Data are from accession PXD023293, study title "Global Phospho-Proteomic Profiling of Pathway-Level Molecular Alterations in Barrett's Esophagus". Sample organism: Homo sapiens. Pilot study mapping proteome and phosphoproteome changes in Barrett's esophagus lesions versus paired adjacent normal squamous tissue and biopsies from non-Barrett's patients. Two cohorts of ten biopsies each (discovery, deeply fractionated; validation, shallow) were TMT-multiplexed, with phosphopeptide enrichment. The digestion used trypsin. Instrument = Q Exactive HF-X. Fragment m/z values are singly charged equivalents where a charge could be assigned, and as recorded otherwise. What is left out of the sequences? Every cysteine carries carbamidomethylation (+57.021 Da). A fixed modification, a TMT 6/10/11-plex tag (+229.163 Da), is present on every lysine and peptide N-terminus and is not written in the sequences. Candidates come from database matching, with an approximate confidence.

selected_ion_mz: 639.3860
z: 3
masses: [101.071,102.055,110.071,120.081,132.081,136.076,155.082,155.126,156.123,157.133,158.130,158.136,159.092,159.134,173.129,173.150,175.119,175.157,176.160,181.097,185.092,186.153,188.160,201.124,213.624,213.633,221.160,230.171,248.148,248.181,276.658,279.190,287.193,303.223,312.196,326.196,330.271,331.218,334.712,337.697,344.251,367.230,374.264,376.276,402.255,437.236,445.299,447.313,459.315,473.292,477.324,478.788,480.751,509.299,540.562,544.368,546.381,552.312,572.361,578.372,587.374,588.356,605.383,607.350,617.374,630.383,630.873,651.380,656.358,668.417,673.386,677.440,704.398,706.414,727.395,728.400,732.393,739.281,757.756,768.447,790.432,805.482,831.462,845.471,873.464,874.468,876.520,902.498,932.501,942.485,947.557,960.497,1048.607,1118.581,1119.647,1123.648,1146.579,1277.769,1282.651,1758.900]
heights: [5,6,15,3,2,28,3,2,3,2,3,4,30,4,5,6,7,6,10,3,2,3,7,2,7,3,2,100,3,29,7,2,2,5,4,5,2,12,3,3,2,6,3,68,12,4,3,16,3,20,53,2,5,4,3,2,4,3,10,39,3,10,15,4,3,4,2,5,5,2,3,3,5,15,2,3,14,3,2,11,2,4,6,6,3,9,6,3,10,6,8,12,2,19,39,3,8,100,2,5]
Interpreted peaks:
376.276 y1
477.324 y2
651.380 y4
326.196 y4^2+
588.356 y9^2+
331.218 b1
459.315 y2-H2O
303.223 a1
101.071 Imm-Q
230.171 whole tag
Candidate sequences:
1) TPLSIVSLPQSSTK | 0.40
2) something unlisted | 0.60
Observed mass: 1915.136 Da